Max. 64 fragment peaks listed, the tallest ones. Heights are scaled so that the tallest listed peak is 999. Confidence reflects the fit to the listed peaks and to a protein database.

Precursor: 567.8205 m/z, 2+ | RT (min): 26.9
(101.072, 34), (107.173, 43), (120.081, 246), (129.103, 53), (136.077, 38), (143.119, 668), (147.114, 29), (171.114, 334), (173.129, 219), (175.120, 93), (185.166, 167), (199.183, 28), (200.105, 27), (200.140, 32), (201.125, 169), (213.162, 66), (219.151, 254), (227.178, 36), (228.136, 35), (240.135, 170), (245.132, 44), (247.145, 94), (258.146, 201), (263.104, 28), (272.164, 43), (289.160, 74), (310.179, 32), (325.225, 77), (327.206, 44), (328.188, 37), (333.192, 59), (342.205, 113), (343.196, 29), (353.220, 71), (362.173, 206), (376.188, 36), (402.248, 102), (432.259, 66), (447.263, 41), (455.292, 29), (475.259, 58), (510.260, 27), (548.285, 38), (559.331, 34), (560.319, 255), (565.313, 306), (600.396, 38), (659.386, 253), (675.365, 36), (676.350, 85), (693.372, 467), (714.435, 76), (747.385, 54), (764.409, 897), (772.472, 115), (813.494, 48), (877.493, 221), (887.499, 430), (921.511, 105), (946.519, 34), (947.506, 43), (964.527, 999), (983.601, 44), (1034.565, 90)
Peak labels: [(101.072, "immonium Q"), (136.077, "immonium Y"), (143.119, "a2+"), (171.114, "b2+"), (173.129, "int. SL-CO"), (175.120, "y1+"), (200.105, "int. AQ"), (200.140, "int. LN-CO"), (201.125, "int. SL"), (228.136, "int. LN"), (240.135, "b3-H2O+"), (258.146, "b3+"), (272.164, "int. SLA"), (289.160, "y2+"), (353.220, "b4-H2O+"), (402.248, "y3+"), (548.285, "y4-NH3+"), (565.313, "y4+"), (676.350, "y5-NH3+"), (693.372, "y5+"), (747.385, "y6-NH3+"), (764.409, "y6+"), (877.493, "y7+"), (946.519, "y8-H2O+"), (947.506, "y8-NH3+"), (964.527, "y8+")]
Hits: {"AVSLAQYLNR": 0.99}
Theoretical neutral mass: 1133.6193 Da | Error: +6.3 ppm | Bond coverage: 8 of 9 | Source protein: Dipeptide epimerase (DEACI_1991, A0A8S0XYP6) | Position in protein: 119-128 | Protein's organism: Acididesulfobacillus acetoxydans | Measured neutral mass: 1133.626 Da

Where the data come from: Material from Acididesulfobacillus acetoxydans was analysed. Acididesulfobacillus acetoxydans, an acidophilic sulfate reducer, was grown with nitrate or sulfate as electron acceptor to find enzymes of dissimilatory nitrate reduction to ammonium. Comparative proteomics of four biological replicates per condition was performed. Sample details: strain: DSM 29876; material: cells; medium: anoxic basal medium with glycerol and yeast extract; time: mid-exponential phase; treatment: nitrate as electron acceptor (20 mM nitrate). Protease for the digest: trypsin. Instrument: Orbitrap Exploris 480 (fragmentation by HCD).